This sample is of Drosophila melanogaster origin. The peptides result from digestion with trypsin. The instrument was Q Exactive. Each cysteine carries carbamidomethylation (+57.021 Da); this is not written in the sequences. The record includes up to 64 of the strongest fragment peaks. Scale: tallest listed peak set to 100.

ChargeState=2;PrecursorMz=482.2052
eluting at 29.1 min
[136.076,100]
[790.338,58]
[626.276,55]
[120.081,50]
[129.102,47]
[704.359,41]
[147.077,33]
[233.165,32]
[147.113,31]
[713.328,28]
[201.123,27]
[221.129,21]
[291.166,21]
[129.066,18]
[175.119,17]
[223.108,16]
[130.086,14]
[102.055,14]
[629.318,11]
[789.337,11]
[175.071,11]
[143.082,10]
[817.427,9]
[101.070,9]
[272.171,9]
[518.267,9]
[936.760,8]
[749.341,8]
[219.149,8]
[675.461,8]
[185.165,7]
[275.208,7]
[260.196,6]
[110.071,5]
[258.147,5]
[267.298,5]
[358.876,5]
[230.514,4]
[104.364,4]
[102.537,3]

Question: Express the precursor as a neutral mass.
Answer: The expression (m/z − 1.00728) × 2 evaluates to 962.396 Da.

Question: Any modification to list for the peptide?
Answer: The answer is no.

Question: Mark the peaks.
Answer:
129.102: y1-H2O
130.086: y1-NH3
136.076: imm(Y)
147.077: a2
147.113: y1
175.071: b2
291.166: y3
626.276: y6
789.337: y7

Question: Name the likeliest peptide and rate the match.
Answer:
  SSYGYDGSK | 98%

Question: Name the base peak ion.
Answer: Identity of m/z 136.076: imm(Y) - the immonium ion of tyrosine.

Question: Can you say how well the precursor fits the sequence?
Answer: That is an error of -2.4 ppm, since the calculated m/z is 482.2063.

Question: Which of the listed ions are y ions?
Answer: y1, y3, y6 and y7.